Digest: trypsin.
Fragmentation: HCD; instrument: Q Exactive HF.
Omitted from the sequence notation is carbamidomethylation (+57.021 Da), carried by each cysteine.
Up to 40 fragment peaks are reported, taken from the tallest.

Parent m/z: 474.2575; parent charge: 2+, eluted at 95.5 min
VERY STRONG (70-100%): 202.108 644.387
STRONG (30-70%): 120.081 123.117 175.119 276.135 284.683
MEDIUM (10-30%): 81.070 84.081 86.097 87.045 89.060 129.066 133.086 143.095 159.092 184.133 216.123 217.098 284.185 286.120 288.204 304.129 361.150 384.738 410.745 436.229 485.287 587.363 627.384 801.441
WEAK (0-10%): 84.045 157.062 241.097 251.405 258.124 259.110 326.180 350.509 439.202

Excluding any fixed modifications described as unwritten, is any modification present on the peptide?
Yes. The peptide carries the following: acetylation on the N-terminus.

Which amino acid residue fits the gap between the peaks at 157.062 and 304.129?
They sit 147.067 apart, and that matches phenylalanine (F) (residue mass 147.068).

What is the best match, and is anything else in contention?
[Acetyl]-NFGIWLR (85%)

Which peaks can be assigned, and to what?
175.119 -> y(1)+, 288.204 -> y(2)+, 587.363 -> y(4)+, 644.387 -> y(5)+, 157.062 -> b(1)+, 304.129 -> b(2)+, 361.150 -> b(3)+, 286.120 -> b(2)-H2O+, 129.066 -> a(1)+, 276.135 -> a(2)+, 86.097 -> immonium L/I, 120.081 -> immonium F, 159.092 -> immonium W

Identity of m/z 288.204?
Peak m/z 288.204 -> y(2)+: the last 2 residues (LR), charge 1+.